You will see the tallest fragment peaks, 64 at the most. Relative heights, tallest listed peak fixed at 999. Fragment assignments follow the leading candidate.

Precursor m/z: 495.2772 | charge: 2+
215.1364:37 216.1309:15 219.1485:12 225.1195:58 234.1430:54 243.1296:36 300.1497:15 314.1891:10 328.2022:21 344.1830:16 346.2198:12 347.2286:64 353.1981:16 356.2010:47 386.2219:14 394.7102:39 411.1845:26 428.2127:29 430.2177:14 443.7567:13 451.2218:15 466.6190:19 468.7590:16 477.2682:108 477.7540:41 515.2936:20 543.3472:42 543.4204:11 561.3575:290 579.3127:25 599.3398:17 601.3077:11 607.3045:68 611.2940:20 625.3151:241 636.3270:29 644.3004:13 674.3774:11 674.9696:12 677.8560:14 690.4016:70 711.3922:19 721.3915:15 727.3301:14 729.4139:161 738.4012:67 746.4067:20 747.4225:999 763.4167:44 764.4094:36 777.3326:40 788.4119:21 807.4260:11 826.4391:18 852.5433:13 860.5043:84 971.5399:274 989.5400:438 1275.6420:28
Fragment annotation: y6 at 747.4225; precursor at 989.5400; y4 at 561.3575; b5-H2O at 625.3151; y6-H2O at 729.4139; y7 at 860.5043; y5 at 690.4016; b6-H2O at 738.4012; y3 at 347.2286; b2-H2O at 225.1195; y2 at 234.1430; y4-H2O at 543.3472; a2 at 215.1364; b2 at 243.1296; b4-H2O at 411.1845; b3 at 300.1497; y2-H2O at 216.1309
Leading candidate: ELGEK(+86.04)LSK, probability 90%
PTMs: hydroxyisobutyrylation on K5 | Calculated monoisotopic mass: 988.5441 Da | Share of listed intensity explained: 68% | Bond coverage: 6 of 7 | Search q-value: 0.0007 | Protein: Protein disulfide-isomerase A3 (Pdia3, P27773) | Precursor neutral mass: 988.540 Da

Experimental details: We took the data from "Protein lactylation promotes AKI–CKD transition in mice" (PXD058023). The sample is from Mus musculus. The sample: material: kidney. Protease: trypsin. The spectra were recorded on timsTOF Pro. Where isotope peaks gave a fragment's charge, it was converted to its singly charged m/z.